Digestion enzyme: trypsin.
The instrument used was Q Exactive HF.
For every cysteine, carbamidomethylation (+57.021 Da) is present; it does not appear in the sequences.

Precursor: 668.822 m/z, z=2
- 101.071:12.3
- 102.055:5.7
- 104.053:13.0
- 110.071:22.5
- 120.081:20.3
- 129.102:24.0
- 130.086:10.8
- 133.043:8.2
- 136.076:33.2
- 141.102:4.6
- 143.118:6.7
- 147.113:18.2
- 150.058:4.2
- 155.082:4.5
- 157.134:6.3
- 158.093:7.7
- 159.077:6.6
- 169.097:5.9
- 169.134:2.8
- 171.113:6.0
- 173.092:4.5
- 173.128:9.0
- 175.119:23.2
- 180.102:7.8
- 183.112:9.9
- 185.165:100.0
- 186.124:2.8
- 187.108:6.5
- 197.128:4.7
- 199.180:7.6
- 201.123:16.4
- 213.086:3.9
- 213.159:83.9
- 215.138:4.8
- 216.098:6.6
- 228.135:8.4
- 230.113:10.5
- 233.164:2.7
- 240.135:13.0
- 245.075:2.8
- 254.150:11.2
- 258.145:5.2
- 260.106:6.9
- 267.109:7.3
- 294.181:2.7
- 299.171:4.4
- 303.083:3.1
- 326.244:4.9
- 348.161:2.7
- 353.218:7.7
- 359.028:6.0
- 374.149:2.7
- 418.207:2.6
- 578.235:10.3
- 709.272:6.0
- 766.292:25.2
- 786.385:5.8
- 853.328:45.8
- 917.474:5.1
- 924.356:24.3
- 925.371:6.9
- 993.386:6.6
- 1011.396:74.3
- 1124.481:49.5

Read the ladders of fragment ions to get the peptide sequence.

Precursor at m/z 668.822 and 2+, hence neutral mass 1335.629 Da.

Start at 19.018 (water plus a proton) and follow the y series from the C-terminus:
y1 175.119: +156.101 = R
y? 418.207: +243.088 = a gap consistent with D + Q, or E + N, or G + W
y? 578.235: +160.028 = C(+57.02)
y? 709.272: +131.037 = M
y? 766.292: +57.020 = G
y? 853.328: +87.036 = S
y? 924.356: +71.028 = A
y? 1011.396: +87.040 = S
y? 1124.481: +113.085 = L/I
Difference between MH+ and the last y ion: 212.16 = a gap consistent with L/I + V

b ions, from the N-terminus, starting at a proton (1.007):
b2 213.159: +212.152 = a gap consistent with L/I + V
b3 326.244: +113.085 = L/I

Sequence with mass gaps: [212.152]LSASGMC[243.088]R. L is written for L/I.

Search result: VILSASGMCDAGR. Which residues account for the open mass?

VI weighs 212.152, for the gap of 212.152.
DAG weighs 243.086, for the gap of 243.088.
The whole peptide comes to 1335.628 Da, against 1335.629 measured.

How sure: 95%
Assigned peaks: 104.053 immonium M; 133.043 immonium C(cam); 158.093 y1-NH3; 159.077 internal SA; 173.128 internal LS-CO; 175.119 y1; 183.112 internal LS-H2O; 185.165 a2; 201.123 internal LS; 213.159 b2; 216.098 internal ASG; 326.244 b3; 418.207 y4; 578.235 y5; 709.272 y6; 766.292 y7; 853.328 y8; 924.356 y9; 993.386 y10-H2O; 1011.396 y10; 1124.481 y11